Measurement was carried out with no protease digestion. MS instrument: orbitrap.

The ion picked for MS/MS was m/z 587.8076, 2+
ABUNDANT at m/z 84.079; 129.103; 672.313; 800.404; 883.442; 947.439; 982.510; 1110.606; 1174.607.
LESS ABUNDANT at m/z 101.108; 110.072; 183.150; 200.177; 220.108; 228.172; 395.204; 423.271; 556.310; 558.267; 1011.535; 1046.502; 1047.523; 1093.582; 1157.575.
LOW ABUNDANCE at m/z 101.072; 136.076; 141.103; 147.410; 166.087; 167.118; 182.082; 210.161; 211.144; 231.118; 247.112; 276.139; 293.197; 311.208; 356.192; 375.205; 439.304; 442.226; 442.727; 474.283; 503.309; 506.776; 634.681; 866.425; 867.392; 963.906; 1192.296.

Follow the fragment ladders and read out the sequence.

Precursor m/z 587.8076, charge 2+, neutral mass 1173.601 Da.

Series: y; read from: C-terminus; start: water plus a proton (19.018):
y1 182.082: +163.064 = Y
y3 395.204: +213.122 = a gap consistent with G + R, or N + V
y4 558.267: +163.063 = Y
y5 672.313: +114.046 = N
y6 800.404: +128.091 = K
y7 947.439: +147.035 = M(+15.99)
y8 1046.502: +99.063 = V
Step from the last y ion to MH+: 128.11 = K

From the N-terminus, the b series, with one proton (1.007) as its origin:
b2 228.172: +227.165 = a gap consistent with K + V
b3 375.205: +147.033 = M(+15.99)
b4 503.309: +128.104 = K

That gives KVM[Oxidation]KNY[213.122 Da]Y; these steps do not settle the rest.

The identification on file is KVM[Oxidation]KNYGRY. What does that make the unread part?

The gap of 213.122 is GR, calculated 213.123.
Peptide mass: 1173.596 Da (calculated).

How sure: confident, 99%
Ions assigned:
a(1): 101.108
immonium Y: 136.076
y(1): 182.082
a(2): 200.177
b(2)-H2O: 210.161
b(2)-NH3: 211.144
b(2): 228.172
b(3)-CH4SO: 311.208
b(3): 375.205
y(3): 395.204
b(4)-CH4SO: 439.304
b(4): 503.309
y(4): 558.267
y(5): 672.313
y(6): 800.404
y(7)-CH4SO: 883.442
y(7): 947.439
y(8)-CH4SO: 982.510
y(8): 1046.502
prec: 1174.607